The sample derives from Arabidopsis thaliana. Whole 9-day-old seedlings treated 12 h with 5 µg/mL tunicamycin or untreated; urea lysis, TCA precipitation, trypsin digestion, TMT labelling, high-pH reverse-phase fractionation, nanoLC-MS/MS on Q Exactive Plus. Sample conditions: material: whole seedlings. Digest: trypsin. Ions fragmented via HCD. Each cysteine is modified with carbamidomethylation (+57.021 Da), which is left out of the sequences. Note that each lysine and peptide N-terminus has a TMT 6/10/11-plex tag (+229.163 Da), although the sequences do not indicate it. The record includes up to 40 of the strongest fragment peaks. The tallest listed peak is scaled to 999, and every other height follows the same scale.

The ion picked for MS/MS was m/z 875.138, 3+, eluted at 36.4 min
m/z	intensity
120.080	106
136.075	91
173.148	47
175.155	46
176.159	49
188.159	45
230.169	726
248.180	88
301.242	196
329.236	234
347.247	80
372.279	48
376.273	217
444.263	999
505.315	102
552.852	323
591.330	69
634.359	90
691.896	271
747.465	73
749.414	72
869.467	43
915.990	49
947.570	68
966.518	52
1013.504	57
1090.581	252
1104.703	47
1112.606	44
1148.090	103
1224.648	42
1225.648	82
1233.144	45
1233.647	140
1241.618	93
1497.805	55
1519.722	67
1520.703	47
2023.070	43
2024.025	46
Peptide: VN[+0.9840]FTTGYIDYDKLEEK, probability 0.99
Formula: C112[13C]12H190N21[15N]3O37; Calculated monoisotopic mass: 2622.4037 Da; Precursor neutral mass: 2622.392 Da
Fragment matches: 376.273 (y1) | 505.315 (y2) | 634.359 (y3) | 1104.703 (y5) | 552.852 (y5++) | 691.896 (y7++) | 1497.805 (y8) | 749.414 (y8++) | 915.990 (y11++) | 966.518 (y12++) | 1090.581 (y14++) | 1148.090 (y15++) | 329.236 (b1) | 444.263 (b2) | 591.330 (b3) | 1013.504 (b7) | 1241.618 (b9) | 1519.722 (b11) | 301.242 (a1) | 869.467 (prec-NH3+++) | 120.080 (F immonium) | 136.075 (Y immonium) | 230.169 (whole tag) | 1520.703 (b11 13C)